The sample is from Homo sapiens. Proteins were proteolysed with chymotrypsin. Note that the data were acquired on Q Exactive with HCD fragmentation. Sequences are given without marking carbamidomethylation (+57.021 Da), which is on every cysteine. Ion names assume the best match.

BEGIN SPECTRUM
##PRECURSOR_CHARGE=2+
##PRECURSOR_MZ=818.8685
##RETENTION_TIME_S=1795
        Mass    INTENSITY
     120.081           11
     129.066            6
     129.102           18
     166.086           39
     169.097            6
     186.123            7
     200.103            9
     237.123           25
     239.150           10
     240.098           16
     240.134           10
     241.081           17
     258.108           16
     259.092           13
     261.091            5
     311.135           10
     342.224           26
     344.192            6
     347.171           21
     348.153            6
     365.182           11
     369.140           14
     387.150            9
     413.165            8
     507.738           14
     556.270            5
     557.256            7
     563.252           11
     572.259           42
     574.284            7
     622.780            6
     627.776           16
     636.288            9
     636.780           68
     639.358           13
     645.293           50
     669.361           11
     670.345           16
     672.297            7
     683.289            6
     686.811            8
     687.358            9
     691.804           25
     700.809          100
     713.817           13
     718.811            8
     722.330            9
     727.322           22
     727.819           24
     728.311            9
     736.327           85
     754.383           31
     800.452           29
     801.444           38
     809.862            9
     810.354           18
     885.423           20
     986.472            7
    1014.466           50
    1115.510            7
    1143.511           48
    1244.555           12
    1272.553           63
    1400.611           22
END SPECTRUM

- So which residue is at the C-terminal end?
  Phenylalanine (F)

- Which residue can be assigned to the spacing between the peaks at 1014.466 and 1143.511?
  The observed gap, 129.045, agrees with the residue mass of glutamate (E), 129.043.

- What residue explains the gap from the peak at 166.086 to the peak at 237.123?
  Spacing 71.037 -> alanine (A), residue mass 71.037.

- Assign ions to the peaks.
  immonium F 120.081
y1 166.086
b2-NH3 169.097
b2 186.123
int(QA) 200.103
y2 237.123
int(EQ-H2O) 240.098
int(EE-H2O) 241.081
int(EQ) 258.108
int(EE) 259.092
int(ME) 261.091
b3 342.224
y3-H2O 347.171
y3-NH3 348.153
y3 365.182
int(EEQ-H2O) 369.140
int(EEQ) 387.150
int(PAED) 413.165
b9(2+) 507.738
b10-H2O(2+) 563.252
b10(2+) 572.259
b11-H2O(2+) 627.776
b11(2+) 636.780
b6 639.358
b12-H2O(2+) 691.804
b12(2+) 700.809
b13-H2O(2+) 727.322
b13-NH3(2+) 727.819
b13(2+) 736.327
b7 754.383
precursor-H2O(2+) 809.862
precursor-NH3(2+) 810.354
b8 885.423
a9 986.472
b9 1014.466
a10 1115.510
b10 1143.511
a11 1244.555
b11 1272.553
b12 1400.611

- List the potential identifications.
  GKRPAEDMEEEQAF
Posterior probability: 0.99